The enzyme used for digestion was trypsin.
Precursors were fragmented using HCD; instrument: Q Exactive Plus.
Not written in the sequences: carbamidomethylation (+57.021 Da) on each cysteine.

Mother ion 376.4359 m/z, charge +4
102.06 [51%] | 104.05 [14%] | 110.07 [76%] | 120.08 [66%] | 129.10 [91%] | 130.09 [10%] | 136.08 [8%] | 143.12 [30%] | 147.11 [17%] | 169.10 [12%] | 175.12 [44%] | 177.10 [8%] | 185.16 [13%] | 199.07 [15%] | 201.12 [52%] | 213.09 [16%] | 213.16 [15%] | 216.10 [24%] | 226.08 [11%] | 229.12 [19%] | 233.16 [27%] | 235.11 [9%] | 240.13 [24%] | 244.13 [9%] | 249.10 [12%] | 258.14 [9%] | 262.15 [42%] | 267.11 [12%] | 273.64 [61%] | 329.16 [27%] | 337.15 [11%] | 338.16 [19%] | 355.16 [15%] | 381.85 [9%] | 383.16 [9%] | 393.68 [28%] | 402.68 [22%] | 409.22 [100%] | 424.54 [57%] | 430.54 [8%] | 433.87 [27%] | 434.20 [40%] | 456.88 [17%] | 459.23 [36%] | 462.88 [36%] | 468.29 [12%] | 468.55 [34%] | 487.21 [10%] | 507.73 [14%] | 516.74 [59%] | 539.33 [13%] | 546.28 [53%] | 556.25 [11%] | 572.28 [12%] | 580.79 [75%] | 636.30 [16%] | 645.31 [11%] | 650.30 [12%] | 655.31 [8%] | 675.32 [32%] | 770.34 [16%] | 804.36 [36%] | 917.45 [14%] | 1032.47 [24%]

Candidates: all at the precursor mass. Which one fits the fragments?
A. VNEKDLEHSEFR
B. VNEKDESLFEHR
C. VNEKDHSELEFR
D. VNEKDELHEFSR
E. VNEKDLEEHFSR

Answer: E
b and y ions with a match: 13 for A, 9 for B, 9 for C, 13 for D and 17 for E.

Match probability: 0.99
Peaks accounted for:
y_1	175.12
y_2	262.15
y_3	409.22
y_4	546.28
y_4++	273.64
y_5	675.32
y_5++	338.16
y_6	804.36
y_6++	402.68
y_7	917.45
y_7++	459.23
y_8	1032.47
y_8++	516.74
y_9++	580.79
y_10++	645.31
y_10+++	430.54
y_11+++	468.55
y_5-H2O++	329.16
y_6-H2O++	393.68
y_8-H2O++	507.73
y_9-NH3++	572.28
y_10-H2O++	636.30
int DL-CO	201.12
int DL	229.12
int FS	235.11
int EK-H2O	240.13
int KD	244.13
int EH-H2O	249.10
int EK	258.14
int EH	267.11
int NEKD	487.21
E immonium	102.06
H immonium	110.07
F immonium	120.08